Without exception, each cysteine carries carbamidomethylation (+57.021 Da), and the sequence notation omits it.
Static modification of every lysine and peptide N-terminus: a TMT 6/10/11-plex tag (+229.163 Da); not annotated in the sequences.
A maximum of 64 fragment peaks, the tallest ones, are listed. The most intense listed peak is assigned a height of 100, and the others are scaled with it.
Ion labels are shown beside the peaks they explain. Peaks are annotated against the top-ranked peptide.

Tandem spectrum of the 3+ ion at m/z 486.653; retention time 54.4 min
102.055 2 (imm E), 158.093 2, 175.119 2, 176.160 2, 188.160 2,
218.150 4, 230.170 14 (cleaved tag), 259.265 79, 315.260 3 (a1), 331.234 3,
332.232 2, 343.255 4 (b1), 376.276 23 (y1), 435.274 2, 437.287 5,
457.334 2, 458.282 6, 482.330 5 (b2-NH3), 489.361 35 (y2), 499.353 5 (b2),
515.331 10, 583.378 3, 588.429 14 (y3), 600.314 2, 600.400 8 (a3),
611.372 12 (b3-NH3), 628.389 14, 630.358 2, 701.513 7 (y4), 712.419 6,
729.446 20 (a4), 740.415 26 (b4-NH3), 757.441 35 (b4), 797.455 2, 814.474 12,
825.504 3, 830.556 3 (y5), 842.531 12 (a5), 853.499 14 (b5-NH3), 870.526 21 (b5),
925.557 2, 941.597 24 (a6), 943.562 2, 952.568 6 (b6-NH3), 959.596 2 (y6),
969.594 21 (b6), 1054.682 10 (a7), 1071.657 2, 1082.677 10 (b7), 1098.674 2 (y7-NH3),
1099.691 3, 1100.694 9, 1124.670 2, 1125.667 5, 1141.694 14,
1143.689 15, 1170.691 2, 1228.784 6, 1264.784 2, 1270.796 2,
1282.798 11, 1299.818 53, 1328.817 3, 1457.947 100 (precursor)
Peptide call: LREELVLK (very high, 99%)
Modified residues: only the fixed ones
Chemical formula: C61[13C]8H122N14[15N]2O17
Monoisotopic mass: 1456.9383 Da
Bonds covered: 7 of 7
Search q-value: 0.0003
Species: Bacillus subtilis
Neutral mass: 1456.937 Da

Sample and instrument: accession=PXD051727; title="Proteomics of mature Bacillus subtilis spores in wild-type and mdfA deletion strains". The sample under study is from Bacillus subtilis PY79. Sample details: strain: PY79; material: mature spores; extract: high pH reversed-phase peptide fraction; fraction: 5. Proteolysis was carried out with trypsin. The experiment used Orbitrap Fusion as its mass spectrometer.